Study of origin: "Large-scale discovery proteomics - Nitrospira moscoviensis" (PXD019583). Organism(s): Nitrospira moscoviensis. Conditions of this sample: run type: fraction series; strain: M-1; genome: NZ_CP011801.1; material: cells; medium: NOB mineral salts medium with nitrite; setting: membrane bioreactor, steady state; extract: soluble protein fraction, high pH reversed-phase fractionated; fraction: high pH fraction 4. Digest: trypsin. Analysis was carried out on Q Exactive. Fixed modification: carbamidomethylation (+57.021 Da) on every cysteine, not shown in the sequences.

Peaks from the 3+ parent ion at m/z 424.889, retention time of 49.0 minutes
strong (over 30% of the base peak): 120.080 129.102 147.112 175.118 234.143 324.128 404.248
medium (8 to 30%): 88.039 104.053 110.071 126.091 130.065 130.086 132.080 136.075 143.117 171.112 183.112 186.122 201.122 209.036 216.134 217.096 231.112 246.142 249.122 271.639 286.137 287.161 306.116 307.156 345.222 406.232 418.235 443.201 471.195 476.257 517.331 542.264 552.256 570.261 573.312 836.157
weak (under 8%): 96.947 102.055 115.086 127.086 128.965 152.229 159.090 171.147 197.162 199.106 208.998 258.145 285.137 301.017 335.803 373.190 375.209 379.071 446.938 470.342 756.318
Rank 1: ADHFVADLGLSK
Confidence in the match: 0.99
PTMs: none
Calculated mass: 1271.6510 Da
Share of listed intensity explained: 52%
Bonds covered: 7 of 11
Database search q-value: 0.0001
Protein match: HIT domain-containing protein (NITMOv2_0795, A0A0K2G8G5)
Residues: 23-34
Order not fixed by the main ion series: A1-H3, A6-D7, G9-L10
Labelled peaks: [(88.039, "D immonium"), (110.071, "H immonium"), (120.080, "F immonium"), (129.102, "y1-H2O+"), (130.086, "y1-NH3+"), (147.112, "y1+"), (216.134, "y2-H2O+"), (234.143, "y2+"), (258.145, "int(GLS)"), (286.137, "int(VAD)"), (306.116, "b3-H2O+"), (324.128, "b3+"), (404.248, "y4+"), (443.201, "a4+"), (471.195, "b4+"), (517.331, "y5+"), (542.264, "a5+"), (552.256, "b5-H2O+"), (570.261, "b5+"), (756.318, "b7+")]